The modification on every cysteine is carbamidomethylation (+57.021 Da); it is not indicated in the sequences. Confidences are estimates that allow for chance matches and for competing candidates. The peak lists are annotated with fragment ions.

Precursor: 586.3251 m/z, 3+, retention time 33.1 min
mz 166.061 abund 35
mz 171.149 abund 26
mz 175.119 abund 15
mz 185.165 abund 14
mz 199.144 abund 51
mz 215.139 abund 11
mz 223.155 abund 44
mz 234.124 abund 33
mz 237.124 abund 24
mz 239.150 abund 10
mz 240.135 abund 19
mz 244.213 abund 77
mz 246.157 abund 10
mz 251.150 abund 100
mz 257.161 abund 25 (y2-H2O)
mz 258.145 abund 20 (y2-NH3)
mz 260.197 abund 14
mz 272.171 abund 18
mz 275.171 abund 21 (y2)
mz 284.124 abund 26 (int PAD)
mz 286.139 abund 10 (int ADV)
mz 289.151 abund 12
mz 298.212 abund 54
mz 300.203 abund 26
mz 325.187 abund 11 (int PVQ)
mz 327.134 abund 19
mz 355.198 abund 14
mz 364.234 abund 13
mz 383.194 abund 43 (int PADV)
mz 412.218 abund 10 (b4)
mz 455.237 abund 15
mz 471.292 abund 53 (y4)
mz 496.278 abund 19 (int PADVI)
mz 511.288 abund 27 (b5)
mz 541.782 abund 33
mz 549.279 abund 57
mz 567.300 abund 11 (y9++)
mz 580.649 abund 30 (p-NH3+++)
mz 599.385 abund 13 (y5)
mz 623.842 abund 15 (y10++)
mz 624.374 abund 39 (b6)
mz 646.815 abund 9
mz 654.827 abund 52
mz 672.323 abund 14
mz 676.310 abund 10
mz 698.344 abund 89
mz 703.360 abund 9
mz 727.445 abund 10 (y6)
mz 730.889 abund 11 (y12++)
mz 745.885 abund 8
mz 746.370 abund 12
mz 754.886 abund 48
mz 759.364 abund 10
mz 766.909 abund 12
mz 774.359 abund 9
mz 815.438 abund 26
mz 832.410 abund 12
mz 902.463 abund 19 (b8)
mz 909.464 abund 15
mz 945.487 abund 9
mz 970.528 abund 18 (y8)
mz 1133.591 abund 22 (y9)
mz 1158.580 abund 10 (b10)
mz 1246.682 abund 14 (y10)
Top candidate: KPADVIYDQQKPVQK - 0.99
Mods: none
Calculated mass: 1755.9519 Da
Precursor error: +0.9 ppm
Intensity explained: 30%
Source protein: HEAT repeat domain containing protein (EHI_146520, C4MA08)
Position in protein: 526-540
Species: Entamoeba histolytica
Neutral mass: 1755.953 Da

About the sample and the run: The origin of the sample is Entamoeba histolytica HM-1:IMSS. The study asks which proteins bind the Rho small GTPase EhRacM, a negative regulator of macropinocytosis in Entamoeba histolytica. HA-tagged EhRacM and an empty HA vector (mock) were expressed in trophozoites, crosslinked, and immunoprecipitated with anti-HA. Three independent co-IP pairs were analysed by shotgun proteomics. Sample conditions: strain: HM-1:IMSS; material: trophozoites; genotype: HA-EhRacM overexpression; treatment: DSP crosslinking; medium: BIS medium; extract: anti-HA co-immunoprecipitation eluate. The enzyme used for digestion was trypsin. The experiment used Orbitrap Fusion Lumos as its mass spectrometer.